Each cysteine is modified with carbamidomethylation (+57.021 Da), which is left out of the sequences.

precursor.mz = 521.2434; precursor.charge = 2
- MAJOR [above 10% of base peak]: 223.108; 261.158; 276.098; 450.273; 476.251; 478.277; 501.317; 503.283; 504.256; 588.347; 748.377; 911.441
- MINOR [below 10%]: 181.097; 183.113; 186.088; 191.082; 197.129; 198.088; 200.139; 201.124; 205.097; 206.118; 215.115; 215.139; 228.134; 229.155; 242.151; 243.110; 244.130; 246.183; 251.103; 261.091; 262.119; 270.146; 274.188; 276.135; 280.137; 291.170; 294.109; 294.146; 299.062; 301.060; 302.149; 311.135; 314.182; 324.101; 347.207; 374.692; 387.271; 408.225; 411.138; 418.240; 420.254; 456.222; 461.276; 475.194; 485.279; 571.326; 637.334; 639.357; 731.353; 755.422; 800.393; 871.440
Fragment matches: 274.188 -> y_2+, 387.271 -> y_3+, 501.317 -> y_4+, 588.347 -> y_5+, 748.377 -> y_6+, 374.692 -> y_6++, 911.441 -> y_7+, 456.222 -> y_7++, 294.109 -> b_2+, 571.326 -> y_5-NH3+, 731.353 -> y_6-NH3+, 276.098 -> b_2-H2O+, 200.139 -> internal NL-CO, 228.134 -> internal NL, 324.101 -> internal YC, 475.194 -> internal CSNL
Suggested sequence: (carb)-SYCSNLVR, very strong
Modifications: carbamylation on the N-terminus | Explained intensity: 44% | Protein: FACT complex subunit SPT16 (SUPT16H, Q9Y5B9) | Residues: 281-288 | Precursor neutral mass: 1040.472 Da | Order not shown by the fragments: V7-R8

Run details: The biological material was derived from Homo sapiens. Conditions of this sample: run type: fraction series; material: cell lysate tryptic digest; method: 2D SCX-RP UHPLC-MS/MS, short gradients; fraction: SCX flow-through. Digestion enzyme: trypsin. Peptide fragmentation: HCD.